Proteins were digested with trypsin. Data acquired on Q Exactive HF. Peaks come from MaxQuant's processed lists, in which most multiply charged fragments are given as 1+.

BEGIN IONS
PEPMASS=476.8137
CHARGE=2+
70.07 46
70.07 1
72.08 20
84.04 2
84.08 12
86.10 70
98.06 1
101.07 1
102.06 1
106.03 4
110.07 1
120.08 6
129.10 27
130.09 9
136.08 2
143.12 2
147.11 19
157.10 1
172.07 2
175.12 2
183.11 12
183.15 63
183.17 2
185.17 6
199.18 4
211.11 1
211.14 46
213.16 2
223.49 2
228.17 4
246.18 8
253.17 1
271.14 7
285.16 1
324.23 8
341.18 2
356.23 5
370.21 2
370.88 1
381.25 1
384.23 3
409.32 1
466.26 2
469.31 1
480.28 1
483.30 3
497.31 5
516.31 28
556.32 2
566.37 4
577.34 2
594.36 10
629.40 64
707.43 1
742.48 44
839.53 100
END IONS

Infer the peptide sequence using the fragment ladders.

At charge 2+, a precursor m/z of 476.8137 gives a neutral mass of 951.613 Da.

y ions: C-terminus first, starting mass water plus a proton (19.018):
y1 147.11: +128.09 = K
y2 246.18: +99.07 = V
y ion 516.31: +270.13 = possibly N + R
y ion 629.40: +113.09 = L/I
y ion 742.48: +113.08 = L/I
y ion 839.53: +97.05 = P
Intact peptide (MH+) less the final y ion: 113.09 = L/I

Beginning at a proton (1.007), read the b ions from the N-terminus:
b2 211.14: +210.13 = possibly L/I + P
b3 324.23: +113.09 = L/I

Together the steps give LPLL[gap 270.13]VK, with each open stretch written as its mass. L = Leu or Ile.

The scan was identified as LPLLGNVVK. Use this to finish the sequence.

270.13 = GNV (calculated 270.133)
Peptide mass: 951.612 Da (calculated).

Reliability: 99%
Explained peaks: [(147.11, "y_1+"), (246.18, "y_2+"), (516.31, "y_5+"), (629.40, "y_6+"), (742.48, "y_7+"), (839.53, "y_8+"), (211.14, "b_2+"), (324.23, "b_3+"), (129.10, "y_1-H2O+"), (130.09, "y_1-NH3+"), (228.17, "y_2-H2O+"), (183.15, "a_2+"), (172.07, "internal GN"), (271.14, "internal GNV"), (285.16, "internal LGN"), (370.21, "internal GNVV"), (381.25, "internal PLLG"), (384.23, "internal LGNV"), (594.36, "internal PLLGNV"), (70.07, "immonium P"), (72.08, "immonium V"), (84.08, "immonium K-NH3"), (86.10, "immonium L/I")]